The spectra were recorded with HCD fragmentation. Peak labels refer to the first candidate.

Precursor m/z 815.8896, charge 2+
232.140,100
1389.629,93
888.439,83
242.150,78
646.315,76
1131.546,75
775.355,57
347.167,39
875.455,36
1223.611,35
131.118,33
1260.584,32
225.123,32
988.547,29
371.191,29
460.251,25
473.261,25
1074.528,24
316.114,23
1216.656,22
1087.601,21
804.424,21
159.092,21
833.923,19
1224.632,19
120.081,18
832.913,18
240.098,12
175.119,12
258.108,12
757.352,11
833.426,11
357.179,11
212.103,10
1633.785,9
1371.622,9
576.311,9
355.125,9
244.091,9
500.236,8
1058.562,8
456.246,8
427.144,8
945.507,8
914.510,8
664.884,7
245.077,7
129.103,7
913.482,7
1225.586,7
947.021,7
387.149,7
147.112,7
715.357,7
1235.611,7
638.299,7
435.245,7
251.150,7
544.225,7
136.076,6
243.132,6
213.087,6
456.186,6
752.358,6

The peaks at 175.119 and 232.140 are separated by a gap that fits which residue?
The difference is 57.021, which corresponds to glycine (G), residue mass 57.021.

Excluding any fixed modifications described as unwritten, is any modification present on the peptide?
Yes, specifically deamidation on N12.

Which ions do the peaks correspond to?
m/z 159.092: imm W
m/z 175.119: y1
m/z 225.123: b2-NH3
m/z 232.140: y2
m/z 240.098: int. QE-H2O
m/z 242.150: b2
m/z 243.132: int. LE
m/z 258.108: int. QE
m/z 316.114: int. EEG
m/z 347.167: y3
m/z 371.191: b3
m/z 387.149: int. QEE
m/z 460.251: y4
m/z 500.236: b4
m/z 646.315: y6
m/z 757.352: y7-H2O
m/z 775.355: y7
m/z 888.439: y8
m/z 1074.528: y9
m/z 1131.546: y10
m/z 1260.584: y11
m/z 1371.622: y12-H2O
m/z 1389.629: y12

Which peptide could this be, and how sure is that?
LQEEGWLEGELN(+0.98)GR
P(correct): 0.99
Other possibilities: none found

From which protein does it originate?
CD2-associated protein (CD2AP, Q9Y5K6), residues 32 to 45.

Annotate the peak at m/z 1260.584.
The peak at m/z 1260.584 belongs to y11, i.e. the last 11 residues (EGWLEGELNGR), charge 1+.

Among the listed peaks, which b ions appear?
b2, b3 and b4.

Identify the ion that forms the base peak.
The ion y2 gives the peak at m/z 232.140; it corresponds to the last 2 residues (GR), charge 1+.